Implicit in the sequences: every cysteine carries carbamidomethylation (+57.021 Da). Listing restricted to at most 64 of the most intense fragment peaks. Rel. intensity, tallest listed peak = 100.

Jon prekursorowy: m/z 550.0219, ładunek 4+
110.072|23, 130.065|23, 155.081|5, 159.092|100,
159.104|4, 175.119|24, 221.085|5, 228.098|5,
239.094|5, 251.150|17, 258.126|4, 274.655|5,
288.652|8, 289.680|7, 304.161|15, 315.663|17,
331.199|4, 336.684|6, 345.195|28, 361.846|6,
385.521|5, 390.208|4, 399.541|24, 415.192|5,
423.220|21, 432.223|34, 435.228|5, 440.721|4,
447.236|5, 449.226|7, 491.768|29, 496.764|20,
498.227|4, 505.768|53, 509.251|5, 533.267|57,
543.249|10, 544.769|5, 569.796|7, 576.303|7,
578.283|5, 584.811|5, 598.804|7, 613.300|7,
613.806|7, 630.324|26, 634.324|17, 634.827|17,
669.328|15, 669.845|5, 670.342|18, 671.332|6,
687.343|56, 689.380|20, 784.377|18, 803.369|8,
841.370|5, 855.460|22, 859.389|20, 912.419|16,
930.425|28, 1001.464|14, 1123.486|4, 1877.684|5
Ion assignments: Imm-H 110.072, GP internal 155.081, Imm-W 159.092, y1 175.119, b2 251.150, y2 304.161, y5(2+) 315.663, b6-17(2+) 336.684, b6(2+) 345.195, b10(3+) 399.541, y3-17 415.192, b11(3+) 423.220, y3 432.223, b9-18(2+) 496.764, b9(2+) 505.768, y4 533.267, b10(2+) 598.804, y5 630.324, b11(2+) 634.324, b11(2+) iso1 634.827, y6-18 669.328, b12(2+) 669.845, y6 687.343, b6 689.380, b15(2+) 784.377, y8-18 841.370, b8-18 855.460, y8 859.389, y9-18 912.419, y9 930.425, y10 1001.464
Possible identities: {"LHRGPQPSHWAAGDGPTQER": "99%"}
Modified residues: none
Elemental formula: C94H141N33O29
Theoretical neutral mass: 2196.0573 Da
Matched intensity: 76%
Protein: Baculoviral IAP repeat-containing protein 7 (BIRC7, Q96CA5)
Organism: Homo sapiens

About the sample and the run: Organism of origin: Homo sapiens. The peptide ions were fragmented by HCD.